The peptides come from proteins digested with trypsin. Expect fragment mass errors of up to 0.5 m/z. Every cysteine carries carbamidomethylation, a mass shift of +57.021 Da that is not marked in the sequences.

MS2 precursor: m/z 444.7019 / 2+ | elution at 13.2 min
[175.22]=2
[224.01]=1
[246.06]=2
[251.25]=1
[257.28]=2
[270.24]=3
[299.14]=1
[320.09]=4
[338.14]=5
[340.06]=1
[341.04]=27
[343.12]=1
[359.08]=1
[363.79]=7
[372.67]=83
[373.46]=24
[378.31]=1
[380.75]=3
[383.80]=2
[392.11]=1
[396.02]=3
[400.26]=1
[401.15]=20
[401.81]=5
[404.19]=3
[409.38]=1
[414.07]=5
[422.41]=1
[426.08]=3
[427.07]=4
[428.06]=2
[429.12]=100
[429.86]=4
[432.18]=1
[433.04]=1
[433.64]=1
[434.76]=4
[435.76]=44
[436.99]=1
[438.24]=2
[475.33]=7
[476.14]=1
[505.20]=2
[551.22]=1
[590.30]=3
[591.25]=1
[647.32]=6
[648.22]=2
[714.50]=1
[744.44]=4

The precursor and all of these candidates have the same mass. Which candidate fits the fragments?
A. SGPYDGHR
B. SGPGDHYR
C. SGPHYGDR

Final answer: B, SGPGDHYR. Matched b and y ions per candidate: 6 for A, 12 for B and 6 for C.

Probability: 99%
Assigned peaks:
mz,ion
175.22,y1+
338.14,y2+
475.33,y3+
590.30,y4+
647.32,y5+
744.44,y6+
372.67,y6++
401.15,y7++
414.07,b5+
435.76,precursor-H2O++
476.14,y3+ 13C
591.25,y4+ 13C
648.22,y5+ 13C